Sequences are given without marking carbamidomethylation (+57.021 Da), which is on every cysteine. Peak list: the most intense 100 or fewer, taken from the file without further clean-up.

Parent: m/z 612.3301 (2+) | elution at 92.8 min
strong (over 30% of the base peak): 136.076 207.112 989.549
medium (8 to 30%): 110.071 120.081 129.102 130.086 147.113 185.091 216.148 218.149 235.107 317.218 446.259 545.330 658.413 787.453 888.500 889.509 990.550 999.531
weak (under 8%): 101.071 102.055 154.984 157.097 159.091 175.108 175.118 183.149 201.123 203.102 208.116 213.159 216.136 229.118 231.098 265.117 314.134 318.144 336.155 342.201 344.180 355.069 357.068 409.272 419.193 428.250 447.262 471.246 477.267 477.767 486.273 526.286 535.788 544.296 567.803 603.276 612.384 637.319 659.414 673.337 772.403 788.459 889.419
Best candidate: AYTTELVEVAK
Chance of being right: 99%
Other contenders: n/a
Molecular formula: C55H90N12O19; Precursor error: +0.9 ppm; Bonds covered: 9 of 10; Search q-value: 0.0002; Precursor neutral mass: 1222.646 Da
Assigned peaks: 102.055 [immonium E] | 129.102 [y1-H2O] | 130.086 [y1-NH3] | 136.076 [immonium Y] | 147.113 [y1] | 175.108 [int. TT-CO] | 185.091 [int. TT-H2O] | 201.123 [y2-NH3] | 203.102 [int. TT] | 207.112 [a2] | 208.116 [a2 isotope] | 213.159 [int. LV] | 218.149 [y2] | 229.118 [int. VE] | 231.098 [int. TE] | 235.107 [b2] | 265.117 [int. YT] | 317.218 [y3] | 318.144 [b3-H2O] | 336.155 [b3] | 342.201 [int. ELV] | 344.180 [int. TEL] | 419.193 [b4-H2O] | 428.250 [y4-H2O] | 446.259 [y4] | 447.262 [y4 isotope] | 471.246 [int. ELVE] | 486.273 [y9-H2O++] | 545.330 [y5] | 567.803 [y10-H2O++] | 658.413 [y6] | 659.414 [y6 isotope] | 787.453 [y7] | 788.459 [y7 isotope] | 888.500 [y8] | 889.509 [y8 isotope] | 989.549 [y9] | 990.550 [y9 isotope]

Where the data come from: Recorded for this sample: organism: microbial mat metagenome (Epsilon- and Gammaproteobacteria); material: filamentous microbial biofilm; setting: shallow-water marine gas vent, about 3 m depth; extract: total protein, Laemmli buffer and urea, in-gel trypsin digest; method: label-free nanoLC-MS/MS, C18, Q Exactive HF, data-dependent acquisition. Digestion: trypsin.